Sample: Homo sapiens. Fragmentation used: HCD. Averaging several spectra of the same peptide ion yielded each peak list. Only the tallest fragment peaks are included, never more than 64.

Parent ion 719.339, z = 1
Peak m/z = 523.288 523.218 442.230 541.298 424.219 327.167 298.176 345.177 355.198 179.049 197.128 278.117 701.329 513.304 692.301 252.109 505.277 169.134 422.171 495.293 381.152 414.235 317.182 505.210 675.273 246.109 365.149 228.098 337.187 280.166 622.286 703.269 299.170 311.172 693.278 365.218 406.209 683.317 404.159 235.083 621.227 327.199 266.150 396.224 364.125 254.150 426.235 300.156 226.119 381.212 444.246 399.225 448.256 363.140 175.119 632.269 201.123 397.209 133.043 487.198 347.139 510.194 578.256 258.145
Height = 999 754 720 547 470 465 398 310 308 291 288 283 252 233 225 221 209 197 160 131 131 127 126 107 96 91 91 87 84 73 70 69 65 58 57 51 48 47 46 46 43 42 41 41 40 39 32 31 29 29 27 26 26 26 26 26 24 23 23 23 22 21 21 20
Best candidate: PVTGSVC[Carbamidomethyl]
ID confidence: 99%
Modifications: carbamidomethylation on C7; Formula: C29H50N8O11S; Theoretical neutral mass: 718.3320 Da; Share of listed intensity explained: 72%; Backbone bonds with an ion: 6 of 6
Identified fragments:
* 133.043 = Imm-C(cam)
* 169.134 = a2
* 179.049 = y1
* 197.128 = b2
* 201.123 = int VT
* 228.098 = int TGS-H2O
* 246.109 = int TGS
* 258.145 = int VTG
* 278.117 = y2
* 298.176 = b3
* 327.199 = a4
* 337.187 = b4-H2O
* 345.177 = int VTGS
* 347.139 = y3-H2O
* 355.198 = b4
* 365.149 = y3
* 404.159 = y4-H2O
* 414.235 = a5
* 422.171 = y4
* 424.219 = b5-H2O
* 442.230 = b5
* 505.210 = y5-H2O
* 513.304 = a6
* 523.218 = y5
* 523.288 = b6-H2O
* 541.298 = b6
* 622.286 = y6
* 701.329 = prec-H2O